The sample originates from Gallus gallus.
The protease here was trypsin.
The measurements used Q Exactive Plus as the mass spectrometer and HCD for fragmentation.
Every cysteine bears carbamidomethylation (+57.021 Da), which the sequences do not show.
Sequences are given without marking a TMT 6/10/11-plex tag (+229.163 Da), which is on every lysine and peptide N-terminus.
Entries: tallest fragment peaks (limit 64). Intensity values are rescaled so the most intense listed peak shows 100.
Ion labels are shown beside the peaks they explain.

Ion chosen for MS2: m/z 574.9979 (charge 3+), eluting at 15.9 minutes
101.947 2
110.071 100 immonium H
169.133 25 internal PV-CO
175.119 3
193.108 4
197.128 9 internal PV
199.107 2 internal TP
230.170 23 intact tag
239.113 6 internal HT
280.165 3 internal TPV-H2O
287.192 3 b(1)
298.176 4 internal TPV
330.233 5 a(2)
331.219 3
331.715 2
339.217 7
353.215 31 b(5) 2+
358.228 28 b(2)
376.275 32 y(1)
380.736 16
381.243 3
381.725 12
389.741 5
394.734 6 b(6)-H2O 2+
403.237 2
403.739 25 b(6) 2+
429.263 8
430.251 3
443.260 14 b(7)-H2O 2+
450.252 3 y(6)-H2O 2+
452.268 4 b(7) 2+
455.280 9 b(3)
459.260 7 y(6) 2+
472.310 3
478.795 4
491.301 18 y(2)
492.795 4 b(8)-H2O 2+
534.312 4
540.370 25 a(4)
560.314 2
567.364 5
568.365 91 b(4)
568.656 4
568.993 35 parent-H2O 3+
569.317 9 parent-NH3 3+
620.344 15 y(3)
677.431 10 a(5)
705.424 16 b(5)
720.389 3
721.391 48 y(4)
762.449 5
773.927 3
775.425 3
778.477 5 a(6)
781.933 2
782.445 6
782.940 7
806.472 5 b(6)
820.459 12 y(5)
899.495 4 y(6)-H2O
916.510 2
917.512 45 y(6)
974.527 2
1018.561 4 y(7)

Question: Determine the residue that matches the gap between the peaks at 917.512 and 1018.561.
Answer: The gap comes to 101.049. The residue that fits is threonine (T), residue mass 101.048.

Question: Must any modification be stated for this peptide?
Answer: No, none.

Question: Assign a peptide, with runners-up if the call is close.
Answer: GAPLHTPVTEDK
Confidence: near certain, 99%

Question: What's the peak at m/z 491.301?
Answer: For m/z 491.301, the assignment is y(2): the last 2 residues (DK), charge 1+.

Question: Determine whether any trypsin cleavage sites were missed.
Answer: No site was missed.

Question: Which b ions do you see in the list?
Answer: b1, b2, b3, b4, b5, b6 and b7.